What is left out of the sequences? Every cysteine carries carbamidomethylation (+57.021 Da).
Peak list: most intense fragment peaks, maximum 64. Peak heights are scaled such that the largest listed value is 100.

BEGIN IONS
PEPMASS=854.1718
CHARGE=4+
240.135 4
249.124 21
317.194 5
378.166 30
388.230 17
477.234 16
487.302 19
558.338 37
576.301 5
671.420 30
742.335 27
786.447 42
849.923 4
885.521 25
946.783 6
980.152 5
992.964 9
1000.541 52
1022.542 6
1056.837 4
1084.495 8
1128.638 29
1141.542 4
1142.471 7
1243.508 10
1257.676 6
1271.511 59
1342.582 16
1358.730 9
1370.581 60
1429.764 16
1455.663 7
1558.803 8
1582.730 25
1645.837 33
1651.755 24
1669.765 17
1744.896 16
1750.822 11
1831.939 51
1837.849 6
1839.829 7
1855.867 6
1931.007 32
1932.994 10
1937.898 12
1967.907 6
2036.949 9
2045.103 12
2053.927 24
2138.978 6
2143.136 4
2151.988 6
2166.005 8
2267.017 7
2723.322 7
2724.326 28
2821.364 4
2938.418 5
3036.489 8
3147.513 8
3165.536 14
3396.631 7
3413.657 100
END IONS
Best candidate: TFEVVNPSTEEVIVSVSEATEKDVDIAVAAAR with a calcium ion in place of two protons (+37.947 Da); the site is not settled, strong, 90%
Protein match: Aldehyde dehydrogenase (BJF96_g7982, A0A2J8BVM0)
Fragment assignments: 249.124 is b2, 317.194 is y3, 378.166 is b3, 388.230 is y4, 477.234 is b4, 487.302 is y5, 558.338 is y6, 576.301 is b5, 671.420 is y7, 786.447 is y8, 849.923 is prec-NH3++++, 885.521 is y9, 1000.541 is y10, 1022.542 is y20++, 1128.638 is y11, 1142.471 is b10, 1243.508 is a11, 1257.676 is y12, 1271.511 is b11, 1342.582 is a12, 1358.730 is y13, 1370.581 is b12, 1429.764 is y14, 1455.663 is b27-NH3++, 1558.803 is y15, 1582.730 is b14, 1645.837 is y16, 1651.755 is b15-H2O, 1669.765 is b15, 1744.896 is y17, 1750.822 is b16-H2O, 1831.939 is y18, 1837.849 is b17-H2O, 1855.867 is b17, 1931.007 is y19, 2138.978 is b20-H2O, 2724.326 is y26, 2821.364 is y27-NH3, 3036.489 is y29, 3147.513 is y30-H2O, 3165.536 is y30, 3413.657 is prec

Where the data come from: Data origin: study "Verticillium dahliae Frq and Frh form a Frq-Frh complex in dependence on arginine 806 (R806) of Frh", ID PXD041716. Sample origin: Verticillium dahliae JR2. Sample conditions: strain: JR2; material: mycelium; medium: simulated xylem medium; time: 2 days; extract: GFP pull-down eluate. Digested with trypsin. Recorded on Q Exactive HF. Charge deconvolution was applied to those fragments whose charge was readable.